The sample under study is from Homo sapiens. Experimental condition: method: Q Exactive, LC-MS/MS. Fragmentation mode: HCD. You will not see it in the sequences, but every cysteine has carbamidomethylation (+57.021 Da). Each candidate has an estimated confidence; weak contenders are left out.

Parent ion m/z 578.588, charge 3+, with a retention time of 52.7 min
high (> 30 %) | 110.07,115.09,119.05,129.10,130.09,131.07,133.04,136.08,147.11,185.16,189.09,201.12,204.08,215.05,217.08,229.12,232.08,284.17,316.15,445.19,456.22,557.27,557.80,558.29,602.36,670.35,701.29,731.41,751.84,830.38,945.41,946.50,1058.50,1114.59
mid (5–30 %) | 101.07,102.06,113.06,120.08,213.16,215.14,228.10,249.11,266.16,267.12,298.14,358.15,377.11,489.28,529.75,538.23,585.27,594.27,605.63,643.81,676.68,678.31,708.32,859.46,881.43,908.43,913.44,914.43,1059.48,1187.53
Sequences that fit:
1) ACSEVEIDCLTGDHK, near certain, 99%
Modified residues: only the fixed ones | Explained intensity: 47%
Assigned peaks: 102.06 -> E immonium, 110.07 -> H immonium, 129.10 -> y1-H2O, 130.09 -> y1-NH3, 133.04 -> C(cam) immonium, 147.11 -> y1, 204.08 -> a2, 232.08 -> b2, 266.16 -> y2-H2O, 284.17 -> y2, 298.14 -> internal SEV-H2O, 316.15 -> internal SEV, 377.11 -> internal CSE, 445.19 -> internal SEVE, 456.22 -> y4, 529.75 -> y9++, 557.27 -> y5, 585.27 -> y10-H2O++, 594.27 -> y10++, 643.81 -> y11++, 670.35 -> y6, 708.32 -> y12++, 751.84 -> y13++, 830.38 -> y7, 945.41 -> y8, 1058.50 -> y9, 1187.53 -> y10